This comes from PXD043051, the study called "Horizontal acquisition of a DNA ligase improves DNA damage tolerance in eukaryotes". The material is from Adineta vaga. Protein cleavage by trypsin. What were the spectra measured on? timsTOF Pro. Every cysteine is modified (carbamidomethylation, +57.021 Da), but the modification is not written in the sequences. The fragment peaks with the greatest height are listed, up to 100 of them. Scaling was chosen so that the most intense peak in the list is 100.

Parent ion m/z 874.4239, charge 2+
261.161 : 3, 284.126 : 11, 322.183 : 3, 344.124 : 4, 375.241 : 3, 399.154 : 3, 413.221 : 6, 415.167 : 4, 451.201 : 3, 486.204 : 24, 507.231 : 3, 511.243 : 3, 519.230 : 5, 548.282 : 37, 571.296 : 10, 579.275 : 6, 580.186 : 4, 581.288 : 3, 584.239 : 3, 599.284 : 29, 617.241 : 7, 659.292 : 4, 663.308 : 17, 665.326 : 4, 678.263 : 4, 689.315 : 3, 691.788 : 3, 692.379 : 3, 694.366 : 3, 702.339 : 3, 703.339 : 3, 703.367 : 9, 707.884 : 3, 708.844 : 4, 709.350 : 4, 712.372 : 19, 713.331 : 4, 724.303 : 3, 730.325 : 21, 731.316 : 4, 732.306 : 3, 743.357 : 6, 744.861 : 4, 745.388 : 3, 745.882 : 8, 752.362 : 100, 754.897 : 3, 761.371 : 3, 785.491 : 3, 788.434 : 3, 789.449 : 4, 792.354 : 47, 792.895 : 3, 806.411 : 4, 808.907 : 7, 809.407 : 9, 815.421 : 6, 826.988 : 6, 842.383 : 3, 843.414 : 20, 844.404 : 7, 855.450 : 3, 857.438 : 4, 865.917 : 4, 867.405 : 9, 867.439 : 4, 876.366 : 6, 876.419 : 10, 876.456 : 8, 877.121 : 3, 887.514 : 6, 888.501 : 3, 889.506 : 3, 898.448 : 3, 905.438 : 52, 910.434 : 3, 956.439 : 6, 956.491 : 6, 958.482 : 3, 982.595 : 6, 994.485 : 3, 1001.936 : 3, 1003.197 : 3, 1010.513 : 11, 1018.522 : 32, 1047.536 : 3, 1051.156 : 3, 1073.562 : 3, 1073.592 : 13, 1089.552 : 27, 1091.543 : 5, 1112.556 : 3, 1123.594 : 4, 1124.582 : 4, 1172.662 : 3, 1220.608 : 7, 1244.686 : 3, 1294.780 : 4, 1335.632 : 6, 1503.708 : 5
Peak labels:
y2 +FR	322.183
y4 +PE	548.282
y5 +D	663.308
y6 +E	792.354
y7 +I	905.438
y8 +L	1018.522
y9 +A	1089.552
y10 +M	1220.608
y11 +D	1335.632
y13 +PA	1503.708
y13++	752.362
y14++ +L	808.907
b4	413.221
b6 +DM	659.292
b7 +A	730.325
b8 +L	843.414
b9 +I	956.491
y13-H2O++	743.357
a8	815.421
precursor-NH3++	865.917
int PAD	284.126
int PADM	415.167
int PADMA	486.204
int PADMAL	599.284
y14++ iso1	809.407
Leading candidate: MLPADMALIEDPEFR - 99%
Formula: C77H122N18O24S2
Error: +0.7 ppm
Intensity explained: 59%
Cleavages seen: 11 of 14
Observed mass: 1746.833 Da
Cleavage: one end was not made by the enzyme